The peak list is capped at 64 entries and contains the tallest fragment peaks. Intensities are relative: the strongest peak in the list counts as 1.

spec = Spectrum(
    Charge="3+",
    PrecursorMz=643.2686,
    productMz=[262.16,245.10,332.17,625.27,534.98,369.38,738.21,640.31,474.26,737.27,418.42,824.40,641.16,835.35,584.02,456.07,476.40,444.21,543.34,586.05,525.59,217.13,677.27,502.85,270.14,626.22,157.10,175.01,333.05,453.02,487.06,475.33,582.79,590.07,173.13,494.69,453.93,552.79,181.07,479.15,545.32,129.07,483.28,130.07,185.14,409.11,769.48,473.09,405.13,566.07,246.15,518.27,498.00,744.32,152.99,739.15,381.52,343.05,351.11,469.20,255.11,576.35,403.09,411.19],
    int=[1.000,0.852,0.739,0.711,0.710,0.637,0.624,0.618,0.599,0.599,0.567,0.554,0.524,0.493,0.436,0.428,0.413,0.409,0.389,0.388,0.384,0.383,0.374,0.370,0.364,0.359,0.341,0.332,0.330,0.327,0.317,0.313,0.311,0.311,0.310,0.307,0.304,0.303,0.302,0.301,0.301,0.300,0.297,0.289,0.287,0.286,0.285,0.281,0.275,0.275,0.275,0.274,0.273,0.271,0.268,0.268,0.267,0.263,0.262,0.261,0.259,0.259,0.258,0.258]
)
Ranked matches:
- GSQGTSPFPM(ox)SPPS(ph)PDSR | almost certain, 98%
Mods: oxidation on M10 and phosphorylation on S14 | Chemical formula: C77H119N22O32PS | From protein: Liprin-beta-1 (Ppfibp1, Q8C8U0) | Residues: 525-542 | Species: Mus musculus | Order taken from the database: G1-S6, P7-F8, P9-S11, P13-S14, P15-D16
Peak assignments:
m/z 157.10: y1-H2O
m/z 175.01: y1
m/z 245.10: a3
m/z 255.11: b3-H2O
m/z 262.16: y2
m/z 474.26: y4
m/z 518.27: b6
m/z 584.02: y10++
m/z 640.31: y6-H3PO4
m/z 738.21: y6
m/z 739.15: y6 iso1
m/z 744.32: b8-H2O
m/z 824.40: y8-H3PO4
m/z 835.35: y7

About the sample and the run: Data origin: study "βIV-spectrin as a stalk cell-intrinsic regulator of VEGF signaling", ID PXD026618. The sample material stems from Mus musculus. Sample conditions: material: endothelial cells; extract: phosphopeptide enrichment, Fe-NTA. Acquisition instrument: Orbitrap Fusion Lumos. Expect fragment mass errors of up to 0.5 m/z.